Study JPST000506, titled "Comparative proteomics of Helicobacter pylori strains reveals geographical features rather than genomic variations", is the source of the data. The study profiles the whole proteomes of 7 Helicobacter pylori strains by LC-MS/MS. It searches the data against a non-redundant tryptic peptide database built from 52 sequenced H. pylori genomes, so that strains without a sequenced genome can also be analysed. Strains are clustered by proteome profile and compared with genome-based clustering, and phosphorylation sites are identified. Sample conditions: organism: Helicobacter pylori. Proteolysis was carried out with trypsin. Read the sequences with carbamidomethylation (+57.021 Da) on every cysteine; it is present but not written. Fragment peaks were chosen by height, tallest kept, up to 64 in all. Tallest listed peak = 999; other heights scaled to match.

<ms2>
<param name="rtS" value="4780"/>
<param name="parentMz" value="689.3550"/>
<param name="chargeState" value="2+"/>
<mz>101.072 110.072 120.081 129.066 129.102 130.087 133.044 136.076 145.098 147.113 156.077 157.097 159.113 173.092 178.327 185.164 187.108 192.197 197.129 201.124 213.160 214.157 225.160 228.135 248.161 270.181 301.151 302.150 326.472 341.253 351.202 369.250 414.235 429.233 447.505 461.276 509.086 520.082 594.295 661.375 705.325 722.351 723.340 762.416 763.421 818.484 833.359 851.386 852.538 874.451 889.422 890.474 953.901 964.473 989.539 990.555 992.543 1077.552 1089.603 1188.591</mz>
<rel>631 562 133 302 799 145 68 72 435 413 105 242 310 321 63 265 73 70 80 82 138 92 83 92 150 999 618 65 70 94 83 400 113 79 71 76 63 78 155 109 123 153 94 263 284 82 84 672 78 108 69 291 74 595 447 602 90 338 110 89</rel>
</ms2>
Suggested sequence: TAQILEQNEGFK - very high
Precursor mass error: +1.3 ppm
Share of listed intensity explained: 43%
Cleavages seen: 8 of 11
Taxon: Helicobacter pylori
Precursor neutral mass: 1376.695 Da
Residues whose order the peaks leave open: T1-A2, N8-E9, G10-F11
Ions assigned: 129.102 (y1-H2O) | 851.386 (y7) | 101.072 (imm Q) | 301.151 (b3) | 964.473 (y8) | 145.098 (a2) | 147.113 (y1) | 1077.552 (y9) | 173.092 (b2) | 594.295 (y5) | 722.351 (y6) | 130.087 (y1-NH3) | 120.081 (imm F) | 705.325 (y6-NH3) | 414.235 (b4) | 1188.591 (y10-NH3) | 351.202 (y3)